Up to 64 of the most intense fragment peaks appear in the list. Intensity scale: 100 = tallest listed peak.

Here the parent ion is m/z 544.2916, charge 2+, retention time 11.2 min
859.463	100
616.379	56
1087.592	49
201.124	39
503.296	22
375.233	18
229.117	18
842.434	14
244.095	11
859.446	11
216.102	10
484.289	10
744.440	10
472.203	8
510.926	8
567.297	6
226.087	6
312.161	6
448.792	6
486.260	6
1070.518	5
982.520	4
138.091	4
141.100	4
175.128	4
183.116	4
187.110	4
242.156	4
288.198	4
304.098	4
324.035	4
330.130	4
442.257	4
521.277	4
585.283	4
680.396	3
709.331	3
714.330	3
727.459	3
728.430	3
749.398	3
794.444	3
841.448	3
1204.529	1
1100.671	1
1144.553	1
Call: DLDQLQSLR
Confidence in the match: near certain
Mods: none | Calculated monoisotopic mass: 1086.5669 Da | Precursor mass error: +1.6 ppm | Backbone bonds with an ion: 6 of 8 | Precursor neutral mass: 1086.569 Da
What each peak is: y7 (859.463); y5 (616.379); a2 (201.124); y4 (503.296); y3 (375.233); b2 (229.117); y7-NH3 (842.434); y6 (744.440); b4 (472.203); y4-NH3 (486.260); y2 (288.198); b5 (585.283); y7-H2O (841.448)

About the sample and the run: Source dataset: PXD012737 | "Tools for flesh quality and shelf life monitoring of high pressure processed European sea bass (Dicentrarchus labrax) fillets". The sample derives from Dicentrarchus labrax. Recorded for this sample: run type: pooled QC. Enzyme used for proteolysis: trypsin. The peptides were measured on TripleTOF 5600.